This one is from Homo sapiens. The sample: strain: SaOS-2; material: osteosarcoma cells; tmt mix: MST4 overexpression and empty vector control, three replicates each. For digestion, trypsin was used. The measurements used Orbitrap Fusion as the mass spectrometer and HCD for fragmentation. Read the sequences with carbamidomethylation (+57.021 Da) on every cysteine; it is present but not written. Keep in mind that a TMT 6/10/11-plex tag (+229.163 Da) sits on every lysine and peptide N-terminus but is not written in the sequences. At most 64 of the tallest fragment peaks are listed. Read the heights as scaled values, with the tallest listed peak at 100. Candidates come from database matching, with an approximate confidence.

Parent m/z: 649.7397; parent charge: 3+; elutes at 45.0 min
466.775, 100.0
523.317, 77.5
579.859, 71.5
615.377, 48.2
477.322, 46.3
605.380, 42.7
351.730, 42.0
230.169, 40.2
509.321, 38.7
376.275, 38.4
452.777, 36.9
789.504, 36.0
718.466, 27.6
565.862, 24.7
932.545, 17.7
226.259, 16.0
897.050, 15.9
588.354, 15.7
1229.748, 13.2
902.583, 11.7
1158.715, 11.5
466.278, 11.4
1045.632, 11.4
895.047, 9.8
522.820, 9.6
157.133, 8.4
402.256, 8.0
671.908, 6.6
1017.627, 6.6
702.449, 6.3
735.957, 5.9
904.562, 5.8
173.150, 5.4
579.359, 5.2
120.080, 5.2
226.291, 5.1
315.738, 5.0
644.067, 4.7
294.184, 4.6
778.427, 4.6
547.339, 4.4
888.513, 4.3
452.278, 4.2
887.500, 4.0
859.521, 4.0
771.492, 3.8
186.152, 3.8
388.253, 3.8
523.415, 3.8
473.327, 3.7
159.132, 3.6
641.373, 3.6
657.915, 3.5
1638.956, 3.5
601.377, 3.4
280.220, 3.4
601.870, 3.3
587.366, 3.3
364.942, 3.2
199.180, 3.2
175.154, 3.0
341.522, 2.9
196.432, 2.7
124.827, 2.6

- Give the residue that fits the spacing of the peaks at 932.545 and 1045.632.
  Peak-to-peak difference 113.087; matches leucine or isoleucine (L/I), residue mass 113.084.

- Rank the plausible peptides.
  KDTELLALQTK (prob. 0.99)

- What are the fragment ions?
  {"230.17": "intact tag", "351.73": "b2++", "376.28": "y1+", "402.26": "b3++", "466.78": "b4++", "477.32": "y2+", "523.32": "b5++", "579.86": "b6++", "587.37": "y3-H2O+", "588.35": "y3-NH3+", "605.38": "y3+", "615.38": "b7++", "644.07": "precursor-NH3+++", "702.45": "b2+", "718.47": "y4+", "735.96": "b9++", "771.49": "y5-H2O+", "789.50": "y5+", "902.58": "y6+", "932.55": "b4+", "1017.63": "a5+", "1045.63": "b5+", "1158.72": "b6+", "1229.75": "b7+"}

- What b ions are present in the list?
  b2, b3, b4, b5, b6, b7 and b9.